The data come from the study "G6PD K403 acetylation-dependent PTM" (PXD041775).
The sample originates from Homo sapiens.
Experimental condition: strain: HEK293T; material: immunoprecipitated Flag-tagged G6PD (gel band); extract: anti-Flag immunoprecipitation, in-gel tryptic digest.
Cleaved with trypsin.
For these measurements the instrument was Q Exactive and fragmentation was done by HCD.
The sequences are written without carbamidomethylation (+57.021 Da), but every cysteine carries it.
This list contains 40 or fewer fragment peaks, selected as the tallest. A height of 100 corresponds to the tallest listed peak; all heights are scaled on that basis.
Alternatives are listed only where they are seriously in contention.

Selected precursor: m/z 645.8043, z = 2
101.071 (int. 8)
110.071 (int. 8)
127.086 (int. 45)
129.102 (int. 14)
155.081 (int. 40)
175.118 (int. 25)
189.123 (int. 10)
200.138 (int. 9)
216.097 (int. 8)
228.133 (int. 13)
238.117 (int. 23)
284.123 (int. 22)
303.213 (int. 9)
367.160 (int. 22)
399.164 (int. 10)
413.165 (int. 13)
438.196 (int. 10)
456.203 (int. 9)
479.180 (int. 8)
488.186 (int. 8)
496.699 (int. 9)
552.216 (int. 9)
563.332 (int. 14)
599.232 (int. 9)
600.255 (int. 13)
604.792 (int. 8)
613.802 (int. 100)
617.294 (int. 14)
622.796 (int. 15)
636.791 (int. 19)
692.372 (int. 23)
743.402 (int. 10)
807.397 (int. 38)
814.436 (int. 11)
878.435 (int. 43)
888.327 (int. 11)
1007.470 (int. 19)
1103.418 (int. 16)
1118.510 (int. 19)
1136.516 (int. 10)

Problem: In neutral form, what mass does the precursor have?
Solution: It is 1289.594 Da, since (m/z − 1.00728) × 2 gives that value.

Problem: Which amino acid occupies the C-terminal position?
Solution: R (arginine).

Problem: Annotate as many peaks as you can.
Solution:
m/z 127.086: a2
m/z 155.081: b2
m/z 175.118: y1
m/z 284.123: b3
m/z 303.213: y2
m/z 413.165: b4
m/z 563.332: y4
m/z 599.232: b6
m/z 613.802: prec-64^2
m/z 617.294: y10^2
m/z 636.791: prec-18^2
m/z 692.372: y5
m/z 743.402: y6-64
m/z 807.397: y6
m/z 814.436: y7-64
m/z 878.435: y7
m/z 1007.470: y8
m/z 1118.510: y9-18
m/z 1136.516: y9

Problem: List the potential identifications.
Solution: GPT(fo)EADELM(ox)KR (probable)

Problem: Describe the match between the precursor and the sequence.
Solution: Since the calculated m/z is 645.8034, the error works out to +1.5 ppm.

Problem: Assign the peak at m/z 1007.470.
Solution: m/z 1007.470 is labelled y8, which refers to the last 8 residues (EADELMKR), charge 1+.

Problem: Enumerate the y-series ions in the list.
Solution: y1, y2, y4, y5, y6, y7, y8, y9 and y10.

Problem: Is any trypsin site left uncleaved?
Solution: Number missed: 1, directly after K10.